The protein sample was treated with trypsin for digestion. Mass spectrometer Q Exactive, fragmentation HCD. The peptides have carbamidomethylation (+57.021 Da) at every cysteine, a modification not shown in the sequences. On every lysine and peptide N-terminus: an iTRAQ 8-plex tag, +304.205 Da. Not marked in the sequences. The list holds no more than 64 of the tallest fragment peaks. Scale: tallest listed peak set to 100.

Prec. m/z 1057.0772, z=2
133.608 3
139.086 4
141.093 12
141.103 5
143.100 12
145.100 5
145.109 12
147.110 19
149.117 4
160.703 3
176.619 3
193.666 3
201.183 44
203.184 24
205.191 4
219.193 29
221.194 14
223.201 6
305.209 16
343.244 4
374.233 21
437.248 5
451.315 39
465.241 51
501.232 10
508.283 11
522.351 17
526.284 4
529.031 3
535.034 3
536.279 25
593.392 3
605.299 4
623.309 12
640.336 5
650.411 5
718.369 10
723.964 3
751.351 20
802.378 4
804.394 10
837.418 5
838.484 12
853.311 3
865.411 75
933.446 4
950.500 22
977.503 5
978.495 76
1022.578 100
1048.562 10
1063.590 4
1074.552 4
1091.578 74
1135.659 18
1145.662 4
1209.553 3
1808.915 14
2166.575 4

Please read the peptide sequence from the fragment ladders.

Since the precursor at m/z 1057.0772 has charge 2+, its neutral mass is 2112.140 Da.

Take water plus a proton (19.018) as the start and read the y series from the C-terminus:
y1 451.315: +432.297 = K(+304.21)
y2 522.351: +71.036 = A
y3 593.392: +71.041 = A
y4 650.411: +57.019 = G
y6 838.484: +188.073 = a gap consistent with G + M, or S + T
y8 1022.578: +184.094 = a gap consistent with P + S
y9 1135.659: +113.081 = L/I
Going from the last y ion to the whole peptide (MH+): 977.49 = an unresolved gap

b ions read from the N-terminal end; the starting point is a proton (1.007):
b1 465.241: +464.234 = C(+57.02) with the terminal +304.21
b2 536.279: +71.038 = A
b3 623.309: +87.030 = S
b5 865.411: +242.102 = a gap consistent with N + Q
b6 978.495: +113.084 = L/I
b7 1091.578: +113.083 = L/I

Result: CAS(242.102 Da)LL(184.094 Da)(188.073 Da)GAAK, incomplete where a mass is shown. Leu and Ile weigh the same, so both are written L.

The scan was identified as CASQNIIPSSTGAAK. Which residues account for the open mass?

QN weighs 242.102, for the gap of 242.102.
PS weighs 184.085, for the gap of 184.094.
ST weighs 188.080, for the gap of 188.073.
Peptide mass: 2112.146 Da (calculated).

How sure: high
Ion assignments:
  305.21 whole tag
  437.25 a1
  451.32 y1
  465.24 b1
  501.23 int(PSSTGA)
  508.28 a2
  522.35 y2
  536.28 b2
  593.39 y3
  605.30 b3-H2O
  623.31 b3
  650.41 y4
  837.42 a5
  838.48 y6
  865.41 b5
  950.50 a6
  978.50 b6
  1022.58 y8
  1048.56 parent-NH3^2
  1063.59 a7
  1074.55 b7-NH3
  1091.58 b7
  1135.66 y9